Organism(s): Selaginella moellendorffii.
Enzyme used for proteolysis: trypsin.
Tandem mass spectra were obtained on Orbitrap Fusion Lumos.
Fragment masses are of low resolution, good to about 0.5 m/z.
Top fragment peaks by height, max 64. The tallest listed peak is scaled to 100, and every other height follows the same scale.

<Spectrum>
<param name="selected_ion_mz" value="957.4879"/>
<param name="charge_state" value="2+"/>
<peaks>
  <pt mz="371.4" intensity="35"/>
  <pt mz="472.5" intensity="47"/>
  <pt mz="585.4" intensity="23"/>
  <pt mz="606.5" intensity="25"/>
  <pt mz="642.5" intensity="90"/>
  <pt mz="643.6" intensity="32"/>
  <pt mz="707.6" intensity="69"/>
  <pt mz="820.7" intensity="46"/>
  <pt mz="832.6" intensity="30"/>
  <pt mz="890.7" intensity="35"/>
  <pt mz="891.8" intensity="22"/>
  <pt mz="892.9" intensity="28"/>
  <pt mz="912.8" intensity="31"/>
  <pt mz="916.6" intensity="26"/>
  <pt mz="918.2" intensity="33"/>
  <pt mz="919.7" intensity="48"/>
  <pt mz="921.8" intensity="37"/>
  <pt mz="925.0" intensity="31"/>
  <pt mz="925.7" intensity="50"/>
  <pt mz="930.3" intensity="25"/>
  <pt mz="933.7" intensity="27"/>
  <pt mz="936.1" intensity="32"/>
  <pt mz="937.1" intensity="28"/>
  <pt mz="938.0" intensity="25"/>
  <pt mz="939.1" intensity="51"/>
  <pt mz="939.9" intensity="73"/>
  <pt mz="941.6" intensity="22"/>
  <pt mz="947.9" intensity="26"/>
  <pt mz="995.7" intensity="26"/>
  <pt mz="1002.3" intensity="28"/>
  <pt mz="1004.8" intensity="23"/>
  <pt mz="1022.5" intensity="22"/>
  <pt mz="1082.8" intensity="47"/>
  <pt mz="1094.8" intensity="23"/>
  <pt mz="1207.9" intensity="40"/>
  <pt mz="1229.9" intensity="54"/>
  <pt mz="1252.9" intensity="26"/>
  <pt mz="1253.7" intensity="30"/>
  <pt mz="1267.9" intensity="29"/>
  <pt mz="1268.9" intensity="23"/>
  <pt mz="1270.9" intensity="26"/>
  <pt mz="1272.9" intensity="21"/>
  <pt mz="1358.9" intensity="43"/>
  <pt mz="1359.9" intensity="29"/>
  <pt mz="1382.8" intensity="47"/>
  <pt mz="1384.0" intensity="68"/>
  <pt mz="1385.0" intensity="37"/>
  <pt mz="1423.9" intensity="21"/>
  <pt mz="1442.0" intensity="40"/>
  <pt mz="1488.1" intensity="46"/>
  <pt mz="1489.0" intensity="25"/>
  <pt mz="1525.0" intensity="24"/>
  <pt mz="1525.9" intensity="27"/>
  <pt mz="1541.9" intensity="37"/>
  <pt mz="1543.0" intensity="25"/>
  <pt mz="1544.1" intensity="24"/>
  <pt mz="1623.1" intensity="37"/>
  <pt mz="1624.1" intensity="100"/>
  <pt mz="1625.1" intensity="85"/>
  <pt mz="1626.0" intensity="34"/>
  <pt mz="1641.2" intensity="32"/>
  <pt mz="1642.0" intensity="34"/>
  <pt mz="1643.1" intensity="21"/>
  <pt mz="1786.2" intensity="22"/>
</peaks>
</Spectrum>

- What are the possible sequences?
  KAQVEEFYVITWESGK
Reliability: 99%

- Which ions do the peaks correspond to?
  y5 (606.5), y6 (707.6), y7 (820.7), y8 (919.7), y9 (1082.8), y10 (1229.9), y11 (1358.9), y12 (1488.1), y15 (1786.2), b7 (832.6), b8 (995.7), b9 (1094.8), b10 (1207.9), b13 (1624.1), y11 13C (1359.9), y12 13C (1489.0), b13 13C (1625.1)

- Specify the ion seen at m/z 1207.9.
  m/z 1207.9 is labelled b10, which refers to the first 10 residues (KAQVEEFYVI), charge 1+.